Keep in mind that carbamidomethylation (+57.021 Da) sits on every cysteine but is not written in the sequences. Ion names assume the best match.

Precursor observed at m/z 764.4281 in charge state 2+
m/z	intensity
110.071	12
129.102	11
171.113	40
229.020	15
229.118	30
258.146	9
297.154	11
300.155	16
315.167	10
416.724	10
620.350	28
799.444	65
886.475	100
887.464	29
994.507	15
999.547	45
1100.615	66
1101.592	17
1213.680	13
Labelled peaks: {"886.475": "y8", "1100.615": "y10", "799.444": "y7", "999.547": "y9", "171.113": "b2", "1213.680": "y11", "297.154": "b4-18", "315.167": "b4", "258.146": "internal GSL"}
Top candidate: AVGSLTLSPINSNVR 90%
PTMs: none; Precursor error: -0.0 ppm; Intensity explained: 66%; Bonds covered: 6 of 14; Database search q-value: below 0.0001; Residues the ladder does not order: A1-V2, G3-S4, P9-R15

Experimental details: Source organism: Caenorhabditis elegans. The digestion used trypsin. Tandem mass spectra were obtained on Q Exactive HF by means of HCD fragmentation.